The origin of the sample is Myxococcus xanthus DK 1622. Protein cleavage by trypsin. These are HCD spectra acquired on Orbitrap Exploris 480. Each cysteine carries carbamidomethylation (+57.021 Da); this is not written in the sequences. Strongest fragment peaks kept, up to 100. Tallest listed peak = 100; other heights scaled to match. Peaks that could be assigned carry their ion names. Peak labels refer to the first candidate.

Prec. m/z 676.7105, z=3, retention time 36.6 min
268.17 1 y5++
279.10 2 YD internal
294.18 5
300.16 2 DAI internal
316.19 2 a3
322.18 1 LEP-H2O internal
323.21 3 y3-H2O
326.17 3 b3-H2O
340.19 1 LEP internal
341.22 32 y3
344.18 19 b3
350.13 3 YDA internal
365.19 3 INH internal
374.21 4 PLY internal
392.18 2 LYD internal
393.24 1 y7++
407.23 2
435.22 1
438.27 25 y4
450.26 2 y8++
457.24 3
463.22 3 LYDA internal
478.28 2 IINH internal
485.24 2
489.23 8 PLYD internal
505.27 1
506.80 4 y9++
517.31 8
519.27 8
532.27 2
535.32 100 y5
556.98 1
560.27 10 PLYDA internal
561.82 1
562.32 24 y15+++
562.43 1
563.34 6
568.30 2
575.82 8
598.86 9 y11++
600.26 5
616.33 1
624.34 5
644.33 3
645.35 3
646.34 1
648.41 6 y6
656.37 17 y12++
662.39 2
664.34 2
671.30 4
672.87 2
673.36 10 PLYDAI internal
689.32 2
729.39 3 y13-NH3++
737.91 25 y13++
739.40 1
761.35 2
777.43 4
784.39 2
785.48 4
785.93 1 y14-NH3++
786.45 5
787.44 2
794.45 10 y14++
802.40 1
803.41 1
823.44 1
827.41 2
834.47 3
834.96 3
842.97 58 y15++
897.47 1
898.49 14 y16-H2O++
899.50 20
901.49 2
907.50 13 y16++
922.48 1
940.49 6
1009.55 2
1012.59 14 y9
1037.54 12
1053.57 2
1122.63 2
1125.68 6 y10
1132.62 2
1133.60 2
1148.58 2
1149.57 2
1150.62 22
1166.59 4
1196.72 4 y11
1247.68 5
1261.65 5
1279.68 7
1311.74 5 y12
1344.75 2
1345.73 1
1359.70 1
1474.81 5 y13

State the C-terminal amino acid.
K = lysine.

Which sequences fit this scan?
TLEPLYDAIINHIPPPPK (prob. 0.99)